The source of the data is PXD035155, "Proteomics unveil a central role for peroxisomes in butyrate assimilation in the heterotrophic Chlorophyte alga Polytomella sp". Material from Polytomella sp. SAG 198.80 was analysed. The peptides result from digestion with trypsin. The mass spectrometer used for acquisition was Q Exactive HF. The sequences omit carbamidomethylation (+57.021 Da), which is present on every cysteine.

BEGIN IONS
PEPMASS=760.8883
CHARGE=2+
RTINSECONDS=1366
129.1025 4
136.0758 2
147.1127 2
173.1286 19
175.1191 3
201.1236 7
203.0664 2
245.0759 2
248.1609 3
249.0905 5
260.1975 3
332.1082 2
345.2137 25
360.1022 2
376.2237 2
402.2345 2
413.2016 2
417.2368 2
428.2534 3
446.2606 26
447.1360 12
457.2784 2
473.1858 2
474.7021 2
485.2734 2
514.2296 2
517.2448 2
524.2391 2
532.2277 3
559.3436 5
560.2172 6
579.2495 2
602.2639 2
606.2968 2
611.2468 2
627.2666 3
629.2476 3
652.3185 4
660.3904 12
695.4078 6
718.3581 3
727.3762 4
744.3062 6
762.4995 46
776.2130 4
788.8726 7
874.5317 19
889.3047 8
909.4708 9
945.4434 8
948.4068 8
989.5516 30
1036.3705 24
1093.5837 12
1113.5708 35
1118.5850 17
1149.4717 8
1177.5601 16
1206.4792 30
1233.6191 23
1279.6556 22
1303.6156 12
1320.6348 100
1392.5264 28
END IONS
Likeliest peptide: SLSDEDITTITPTK 0.99
Calculated mass: 1519.7617 Da; Matched intensity: 36%; Bond coverage: 11 of 13; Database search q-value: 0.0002; From protein: ADP-ribosylation factor-like protein 3 (PPAR00522_LOCUS6771, A0A7S0YB38); Precursor neutral mass: 1519.762 Da; Stretches of unproven order: S1-L2, I7-T8
Ion assignments:
- y1-H2O, 129.1025
- y1, 147.1127
- a2, 173.1286
- b2, 201.1236
- internal SD, 203.0664
- internal DE, 245.0759
- y2, 248.1609
- internal SDE, 332.1082
- y3, 345.2137
- internal DED, 360.1022
- internal TTIT, 417.2368
- y4-H2O, 428.2534
- y4, 446.2606
- internal SDED, 447.1360
- internal DEDI, 473.1858
- b5, 532.2277
- y5, 559.3436
- b6-H2O, 629.2476
- y12-NH3(2+), 652.3185
- y6, 660.3904
- y8, 874.5317
- y9, 989.5516
- y10, 1118.5850
- y11, 1233.6191
- y12-NH3, 1303.6156